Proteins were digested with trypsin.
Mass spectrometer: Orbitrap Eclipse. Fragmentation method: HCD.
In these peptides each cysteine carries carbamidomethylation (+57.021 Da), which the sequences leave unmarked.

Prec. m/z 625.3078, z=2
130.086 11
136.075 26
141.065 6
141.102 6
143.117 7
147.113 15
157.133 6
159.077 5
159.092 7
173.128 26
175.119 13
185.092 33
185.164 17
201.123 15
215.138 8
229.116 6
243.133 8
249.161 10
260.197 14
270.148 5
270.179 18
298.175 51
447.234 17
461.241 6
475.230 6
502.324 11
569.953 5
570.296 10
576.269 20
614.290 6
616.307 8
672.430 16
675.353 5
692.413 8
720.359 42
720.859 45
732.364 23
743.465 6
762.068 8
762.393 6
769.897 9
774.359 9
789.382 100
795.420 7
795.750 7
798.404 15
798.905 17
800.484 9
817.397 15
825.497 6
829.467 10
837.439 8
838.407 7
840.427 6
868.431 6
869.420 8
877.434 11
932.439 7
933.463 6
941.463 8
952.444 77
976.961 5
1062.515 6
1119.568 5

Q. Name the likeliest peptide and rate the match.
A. [Acetyl]-AALYGGVEGGGTR
Match confidence: very high

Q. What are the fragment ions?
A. 136.075 is imm. Y, 141.065 is GT-H2O internal, 159.077 is GT internal, 175.119 is y1, 185.092 is b2, 201.123 is VE-CO internal, 229.116 is VE internal, 270.179 is a3, 298.175 is b3, 447.234 is y5, 461.241 is b4, 576.269 is y6, 616.307 is parent-H2O++, 675.353 is y7, 732.364 is y8, 789.382 is y9, 952.444 is y10
Probably co-isolated: IVSRPEELREDDVGTGAGLLEIK, charge 4, m/z 624.84; its peaks: 147.113 is y1, 260.197 is y2, 502.324 is y4, 672.430 is y6, 743.465 is y7, 800.484 is y8